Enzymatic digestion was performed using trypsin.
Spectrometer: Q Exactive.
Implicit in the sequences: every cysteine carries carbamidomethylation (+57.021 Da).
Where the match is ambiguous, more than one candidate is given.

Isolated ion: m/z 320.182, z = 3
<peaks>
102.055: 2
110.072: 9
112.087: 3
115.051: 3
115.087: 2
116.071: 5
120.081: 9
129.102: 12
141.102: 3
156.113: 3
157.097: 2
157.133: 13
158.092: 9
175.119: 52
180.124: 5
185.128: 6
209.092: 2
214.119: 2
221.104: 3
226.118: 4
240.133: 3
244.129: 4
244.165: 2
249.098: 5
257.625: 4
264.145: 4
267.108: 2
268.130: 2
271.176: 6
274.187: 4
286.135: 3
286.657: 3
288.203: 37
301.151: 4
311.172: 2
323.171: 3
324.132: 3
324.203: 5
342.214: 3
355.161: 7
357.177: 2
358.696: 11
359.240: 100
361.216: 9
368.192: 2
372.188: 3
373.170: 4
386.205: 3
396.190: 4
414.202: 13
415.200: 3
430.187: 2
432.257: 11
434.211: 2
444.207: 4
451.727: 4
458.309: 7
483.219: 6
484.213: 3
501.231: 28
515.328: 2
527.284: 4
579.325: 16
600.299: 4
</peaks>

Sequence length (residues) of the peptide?
A total of 9 residues.

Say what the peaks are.
* 175.119 = y1+ +R
* 288.203 = y2+ +L
* 359.240 = y3+ +A
* 180.124 = y3++
* 458.309 = y4+ +V
* 515.328 = y5+ +G
* 244.129 = b2+ +DK
* 373.170 = b3+ +E
* 444.207 = b4+ +A
* 501.231 = b5+ +G
* 600.299 = b6+ +V
* 158.092 = y1-NH3+
* 271.176 = y2-NH3+
* 342.214 = y3-NH3+
* 226.118 = b2-H2O+
* 355.161 = b3-H2O+
* 483.219 = b5-H2O+
* 129.102 = internal GV-CO
* 157.097 = internal GV
* 157.133 = internal AL-CO
* 185.128 = internal AL
* 357.177 = internal EAGV
* 386.205 = internal KEAG
* 102.055 = E immonium
* 112.087 = R-NH3 immonium

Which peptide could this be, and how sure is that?
DKEAGVALR
How sure: firm, 99%